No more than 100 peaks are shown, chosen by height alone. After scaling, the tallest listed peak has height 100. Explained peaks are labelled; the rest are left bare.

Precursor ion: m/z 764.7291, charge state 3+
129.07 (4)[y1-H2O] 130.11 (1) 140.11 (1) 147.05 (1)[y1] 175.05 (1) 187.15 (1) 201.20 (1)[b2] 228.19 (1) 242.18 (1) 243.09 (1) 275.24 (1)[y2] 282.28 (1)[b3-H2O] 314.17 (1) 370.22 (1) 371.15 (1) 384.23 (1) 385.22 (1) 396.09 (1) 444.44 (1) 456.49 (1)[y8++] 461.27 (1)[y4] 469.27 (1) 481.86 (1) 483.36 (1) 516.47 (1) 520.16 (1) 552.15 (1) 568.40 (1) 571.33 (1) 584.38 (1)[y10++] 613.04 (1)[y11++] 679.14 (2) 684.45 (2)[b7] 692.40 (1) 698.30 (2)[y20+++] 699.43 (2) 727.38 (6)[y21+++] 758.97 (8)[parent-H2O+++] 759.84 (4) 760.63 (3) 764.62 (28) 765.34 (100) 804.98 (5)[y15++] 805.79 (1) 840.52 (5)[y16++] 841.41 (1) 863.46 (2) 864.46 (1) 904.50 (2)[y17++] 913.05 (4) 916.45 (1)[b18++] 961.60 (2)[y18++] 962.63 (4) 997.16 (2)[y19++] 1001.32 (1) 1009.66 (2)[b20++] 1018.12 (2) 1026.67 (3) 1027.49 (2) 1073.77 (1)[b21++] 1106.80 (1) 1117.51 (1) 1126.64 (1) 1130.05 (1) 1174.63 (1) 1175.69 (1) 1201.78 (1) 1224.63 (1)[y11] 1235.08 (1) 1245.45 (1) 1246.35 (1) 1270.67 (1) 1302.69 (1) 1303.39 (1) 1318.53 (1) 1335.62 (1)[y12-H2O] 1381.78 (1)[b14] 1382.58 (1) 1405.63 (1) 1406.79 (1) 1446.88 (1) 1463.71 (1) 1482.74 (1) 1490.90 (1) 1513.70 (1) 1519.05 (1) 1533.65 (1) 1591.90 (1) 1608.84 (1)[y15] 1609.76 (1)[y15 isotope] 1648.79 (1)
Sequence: LSVANKAPGTEGQQHQANGEKK
Certainty: firm
Molecular formula: C95H158N32O34
Calculated mass: 2291.1618 Da
Precursor error: +1.6 ppm
Bond coverage: 13 of 21
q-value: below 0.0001
Species: Mus musculus
Observed mass: 2291.165 Da

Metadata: The sample was taken from Mus musculus. Experimental condition: strain: Swiss; material: brain synaptic membrane fraction; time: postnatal day 15. Cleaved with trypsin. Data were collected with HCD fragmentation on Orbitrap Fusion. MS2 resolution: low (0.5 m/z tolerance).